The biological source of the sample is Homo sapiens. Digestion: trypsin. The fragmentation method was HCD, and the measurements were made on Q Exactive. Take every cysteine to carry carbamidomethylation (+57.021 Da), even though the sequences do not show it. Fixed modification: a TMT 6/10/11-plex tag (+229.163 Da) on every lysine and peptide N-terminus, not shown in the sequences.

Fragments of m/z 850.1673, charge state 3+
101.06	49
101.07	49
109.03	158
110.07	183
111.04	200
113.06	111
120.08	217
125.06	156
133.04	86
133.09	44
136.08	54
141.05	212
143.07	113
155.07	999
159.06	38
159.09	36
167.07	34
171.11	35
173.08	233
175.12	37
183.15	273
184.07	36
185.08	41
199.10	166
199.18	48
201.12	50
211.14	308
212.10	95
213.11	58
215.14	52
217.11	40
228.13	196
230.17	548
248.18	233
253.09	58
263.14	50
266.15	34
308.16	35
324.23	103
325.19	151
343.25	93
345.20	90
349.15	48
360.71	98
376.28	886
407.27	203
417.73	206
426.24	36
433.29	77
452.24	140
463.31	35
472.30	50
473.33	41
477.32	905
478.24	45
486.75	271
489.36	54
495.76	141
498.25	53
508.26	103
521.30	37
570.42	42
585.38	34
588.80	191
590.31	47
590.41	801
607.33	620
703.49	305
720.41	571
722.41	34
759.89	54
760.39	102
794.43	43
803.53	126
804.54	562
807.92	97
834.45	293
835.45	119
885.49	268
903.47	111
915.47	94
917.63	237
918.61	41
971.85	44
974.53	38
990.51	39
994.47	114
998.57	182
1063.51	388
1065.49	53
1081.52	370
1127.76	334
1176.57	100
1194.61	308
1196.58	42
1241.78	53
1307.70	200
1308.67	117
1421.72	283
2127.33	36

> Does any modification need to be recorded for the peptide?
Negative.

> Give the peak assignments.
y2 at 477.32, y1 at 376.28, y3 at 590.41, b3 at 607.33, b4 at 720.41, y5 at 804.54, cleaved tag at 230.17, b7-H2O at 1063.51, b7 at 1081.52, y8 at 1127.76, b8 at 1194.61, int PL at 211.14, y4 at 703.49, b5 at 834.45, b10 at 1421.72, int PL-CO at 183.15, y6 at 917.63, int LN at 228.13, int LNP at 325.19, b2 at 508.26, int PLL at 324.23, int NP at 212.10, b1 at 345.20, immonium C(cam) at 133.04, immonium Y at 136.08, int LT at 215.14, int SI at 201.12, int YV at 263.14

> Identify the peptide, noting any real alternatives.
* DYVLNCSILNPLLTLLTK 99%

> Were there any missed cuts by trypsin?
Missed sites: 0.

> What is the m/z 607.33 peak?
m/z: 607.33 | Ion: b3 | Description: the first 3 residues (DYV), charge 1+

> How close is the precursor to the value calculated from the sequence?
The theoretical value, m/z 850.1657, yields a relative error of +1.9 ppm.